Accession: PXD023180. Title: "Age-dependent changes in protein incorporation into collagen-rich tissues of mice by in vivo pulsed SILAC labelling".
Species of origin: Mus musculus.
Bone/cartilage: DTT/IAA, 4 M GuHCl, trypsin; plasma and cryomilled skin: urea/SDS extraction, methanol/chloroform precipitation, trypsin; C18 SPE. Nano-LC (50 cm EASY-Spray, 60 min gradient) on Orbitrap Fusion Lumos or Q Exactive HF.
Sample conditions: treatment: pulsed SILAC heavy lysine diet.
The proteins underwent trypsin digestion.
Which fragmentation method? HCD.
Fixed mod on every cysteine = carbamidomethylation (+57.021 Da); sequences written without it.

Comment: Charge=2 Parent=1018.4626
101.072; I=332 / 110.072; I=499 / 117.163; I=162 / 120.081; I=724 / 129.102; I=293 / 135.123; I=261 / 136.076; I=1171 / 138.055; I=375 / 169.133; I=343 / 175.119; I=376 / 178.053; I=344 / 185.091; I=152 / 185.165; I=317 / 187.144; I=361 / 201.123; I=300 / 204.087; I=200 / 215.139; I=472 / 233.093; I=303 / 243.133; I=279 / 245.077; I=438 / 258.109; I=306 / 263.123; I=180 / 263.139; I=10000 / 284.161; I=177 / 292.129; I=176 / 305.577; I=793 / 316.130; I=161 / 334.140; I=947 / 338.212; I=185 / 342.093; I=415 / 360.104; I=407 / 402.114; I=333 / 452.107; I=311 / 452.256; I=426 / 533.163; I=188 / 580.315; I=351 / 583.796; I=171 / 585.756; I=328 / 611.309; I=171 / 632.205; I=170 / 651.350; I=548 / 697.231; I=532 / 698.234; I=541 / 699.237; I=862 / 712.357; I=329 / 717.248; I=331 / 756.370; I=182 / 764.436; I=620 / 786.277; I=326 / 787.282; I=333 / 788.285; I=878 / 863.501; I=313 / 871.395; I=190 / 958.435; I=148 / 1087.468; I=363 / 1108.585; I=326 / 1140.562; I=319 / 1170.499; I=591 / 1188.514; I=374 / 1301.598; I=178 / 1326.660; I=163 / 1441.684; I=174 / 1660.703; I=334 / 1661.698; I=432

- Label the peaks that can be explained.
  101.07 -> imm. Q; 110.07 -> imm. H; 120.08 -> imm. F; 136.08 -> imm. Y; 185.17 -> a2; 187.14 -> internal TI-CO; 215.14 -> internal TI; 243.13 -> internal IE; 245.08 -> internal ED; 263.14 -> y2; 292.13 -> internal YQ; 342.09 -> internal EDD-H2O; 360.10 -> internal EDD; 585.76 -> b10-H2O++; 756.37 -> b6; 871.40 -> b7; 958.44 -> b8; 1087.47 -> b9; 1170.50 -> b10-H2O; 1188.51 -> b10; 1301.60 -> b11; 1660.70 -> b14; 1661.70 -> b14 isotope

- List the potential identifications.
  LVYQHDDSETIEDDIPF (secure, 99%)

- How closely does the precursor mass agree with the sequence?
  The error is +2.4 ppm relative to the theoretical m/z of 1018.4602.

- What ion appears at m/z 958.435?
  m/z 958.435, ion b8, the first 8 residues (LVYQHDDS), charge 1+.

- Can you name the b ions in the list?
  b6, b7, b8, b9, b10, b11 and b14.

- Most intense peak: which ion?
  The peak at m/z 263.139 is the ion y2, which here means the last 2 residues (PF), charge 1+.